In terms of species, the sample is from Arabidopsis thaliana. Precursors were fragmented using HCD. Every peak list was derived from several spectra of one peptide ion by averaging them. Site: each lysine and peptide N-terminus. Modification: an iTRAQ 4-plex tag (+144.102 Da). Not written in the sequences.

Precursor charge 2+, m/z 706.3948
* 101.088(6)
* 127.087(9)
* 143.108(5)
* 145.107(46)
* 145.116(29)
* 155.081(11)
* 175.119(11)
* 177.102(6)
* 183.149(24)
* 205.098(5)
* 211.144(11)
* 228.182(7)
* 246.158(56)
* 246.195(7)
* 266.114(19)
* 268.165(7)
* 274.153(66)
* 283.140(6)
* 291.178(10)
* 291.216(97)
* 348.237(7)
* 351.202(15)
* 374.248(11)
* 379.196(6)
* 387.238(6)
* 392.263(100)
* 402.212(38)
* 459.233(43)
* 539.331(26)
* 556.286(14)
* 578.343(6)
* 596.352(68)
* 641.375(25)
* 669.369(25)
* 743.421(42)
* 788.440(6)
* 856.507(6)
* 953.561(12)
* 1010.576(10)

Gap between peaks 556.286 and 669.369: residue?
Difference 113.083, in line with leucine or isoleucine (L/I) (residue mass 113.084).

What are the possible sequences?
1) EQGPLFGFTK (firm, 99%)

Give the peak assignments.
y1 at 291.216, y2 at 392.263, y3 at 539.331, y4 at 596.352, y5 at 743.421, y6 at 856.507, y7 at 953.561, y8 at 1010.576, b1 at 274.153, b2 at 402.212, b3 at 459.233, b4 at 556.286, b5 at 669.369, y2-H2O at 374.248, y4-H2O at 578.343, a1 at 246.158, a5 at 641.375, int. GP-CO at 127.087, int. GP at 155.081, int. FG-CO at 177.102, int. PL-CO at 183.149, int. FG at 205.098, int. PL at 211.144, int. GPL at 268.165, int. QGP at 283.140, cleaved tag at 145.107

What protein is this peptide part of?
Photosystem II 22 kDa protein, chloroplastic (PSBS, Q9XF91), residues 182 to 191.